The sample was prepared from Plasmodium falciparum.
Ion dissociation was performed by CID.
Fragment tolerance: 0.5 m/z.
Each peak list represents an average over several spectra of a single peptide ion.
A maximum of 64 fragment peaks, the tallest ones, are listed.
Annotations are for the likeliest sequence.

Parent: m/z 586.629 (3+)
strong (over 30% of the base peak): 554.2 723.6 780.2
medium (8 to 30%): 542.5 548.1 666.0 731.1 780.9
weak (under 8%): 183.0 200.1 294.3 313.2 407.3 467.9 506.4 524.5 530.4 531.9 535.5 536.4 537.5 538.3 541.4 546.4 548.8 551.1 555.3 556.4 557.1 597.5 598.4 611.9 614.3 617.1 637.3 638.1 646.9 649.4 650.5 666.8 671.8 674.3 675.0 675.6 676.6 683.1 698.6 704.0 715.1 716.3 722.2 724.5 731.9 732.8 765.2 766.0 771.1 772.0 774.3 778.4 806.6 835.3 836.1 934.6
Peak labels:
536.4: y_4
649.4: y_5 +L
666.0: y_11++
723.6: y_12++ +D
780.2: y_13++ +I
200.1: b_2 +AQ
467.9: y_8-H3PO4++
531.9: y_9-H3PO4++
617.1: y_11-H3PO4++
674.3: y_12-H3PO4++
731.1: y_13-H3PO4++
183.0: b_2-NH3
554.2: prec-H3PO4+++
650.5: y_5 M+1
Candidates, best first:
  AQIDGIKS[+79.9663]SELELFK 0.55
  AQIDGIKSS[+79.9663]ELELFK 0.40